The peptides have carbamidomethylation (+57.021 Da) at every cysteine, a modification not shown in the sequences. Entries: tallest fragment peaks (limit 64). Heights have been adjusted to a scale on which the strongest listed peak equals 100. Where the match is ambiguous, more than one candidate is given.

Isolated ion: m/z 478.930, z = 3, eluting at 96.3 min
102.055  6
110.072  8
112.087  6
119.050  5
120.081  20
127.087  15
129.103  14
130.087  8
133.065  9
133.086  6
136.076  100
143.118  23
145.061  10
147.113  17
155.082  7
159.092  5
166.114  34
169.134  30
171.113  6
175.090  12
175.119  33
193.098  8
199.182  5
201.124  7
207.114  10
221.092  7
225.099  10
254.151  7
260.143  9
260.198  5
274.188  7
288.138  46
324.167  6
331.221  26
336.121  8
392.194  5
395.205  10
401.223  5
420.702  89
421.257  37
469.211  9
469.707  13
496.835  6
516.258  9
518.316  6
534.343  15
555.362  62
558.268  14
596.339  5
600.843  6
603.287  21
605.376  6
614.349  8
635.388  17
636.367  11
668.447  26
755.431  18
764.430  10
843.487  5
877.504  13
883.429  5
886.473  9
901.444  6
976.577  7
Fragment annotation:
175.119 y1
274.188 y2
421.257 y3
534.343 y4
635.388 y5
764.430 y6
877.504 y7
976.577 y8
600.843 y10 2+
636.367 y11 2+
558.268 b5
901.444 b8
883.429 b8-H2O
207.114 a2
324.167 internal SHV
395.205 internal ASHV
102.055 immonium E
110.072 immonium H
112.087 immonium R-NH3
120.081 immonium F
136.076 immonium Y
Potential peptides:
#1 YASHVLETLFVR - 0.99
Chemical formula: C67H103N17O18
Intensity explained: 35%
Bonds covered: 10 of 11
Protein match: Nucleolar protein 9 (NOP9, P47077)
Location: 141-152
Organism: Saccharomyces cerevisiae
Measured neutral mass: 1433.768 Da
Residues the ladder does not order: S3-H4

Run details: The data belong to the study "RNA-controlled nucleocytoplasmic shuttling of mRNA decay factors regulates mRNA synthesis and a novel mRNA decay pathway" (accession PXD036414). Sample source (organism): Saccharomyces cerevisiae. Sample conditions: treatment: anti-FLAG pull-down (bait Xrn1-FLAG); extract: SDS-PAGE in-gel tryptic digest. The proteins had been digested by trypsin. Acquisition: HCD on Q Exactive.